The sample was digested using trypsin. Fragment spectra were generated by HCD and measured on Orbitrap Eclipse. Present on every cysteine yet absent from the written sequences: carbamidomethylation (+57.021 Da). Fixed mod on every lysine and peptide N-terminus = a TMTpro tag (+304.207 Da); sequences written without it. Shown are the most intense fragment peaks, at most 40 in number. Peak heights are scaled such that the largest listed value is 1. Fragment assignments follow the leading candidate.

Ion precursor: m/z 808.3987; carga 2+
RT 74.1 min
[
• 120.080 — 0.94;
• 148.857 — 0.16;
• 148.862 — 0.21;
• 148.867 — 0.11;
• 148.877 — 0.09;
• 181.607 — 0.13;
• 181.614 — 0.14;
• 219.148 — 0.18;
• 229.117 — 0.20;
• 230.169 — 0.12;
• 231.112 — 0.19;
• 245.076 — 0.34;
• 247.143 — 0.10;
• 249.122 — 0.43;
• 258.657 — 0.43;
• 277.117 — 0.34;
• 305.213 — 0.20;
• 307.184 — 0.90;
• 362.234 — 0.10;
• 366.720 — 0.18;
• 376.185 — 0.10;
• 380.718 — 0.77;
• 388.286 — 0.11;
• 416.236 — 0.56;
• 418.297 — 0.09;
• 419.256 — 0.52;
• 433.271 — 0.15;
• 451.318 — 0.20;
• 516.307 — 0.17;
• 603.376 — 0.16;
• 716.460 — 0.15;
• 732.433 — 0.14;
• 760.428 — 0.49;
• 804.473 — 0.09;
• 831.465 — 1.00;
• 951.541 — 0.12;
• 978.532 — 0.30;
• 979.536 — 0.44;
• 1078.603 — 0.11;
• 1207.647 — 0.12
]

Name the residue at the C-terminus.
D (aspartate).

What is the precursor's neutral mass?
1614.783 Da, from (m/z − 1.00728) × 2.

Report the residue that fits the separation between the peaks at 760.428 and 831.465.
The match is alanine (A): gap 71.037, residue mass 71.037.

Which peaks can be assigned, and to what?
362.234 b1
419.256 b2
516.307 b3
760.428 b5
831.465 b6
978.532 b7
245.076 y2-H2O
732.433 a5
376.185 internal FVE
120.080 imm F
305.213 intact tag

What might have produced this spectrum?
GGPPFAFVEFED
Estimated probability: 99%

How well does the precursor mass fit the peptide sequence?
Compared with the calculated m/z (808.4018), the error amounts to -3.8 ppm.

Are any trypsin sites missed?
Zero.

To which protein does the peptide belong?
Serine/arginine-rich splicing factor 1 (SRSF1, Q07955), residues 52 to 63.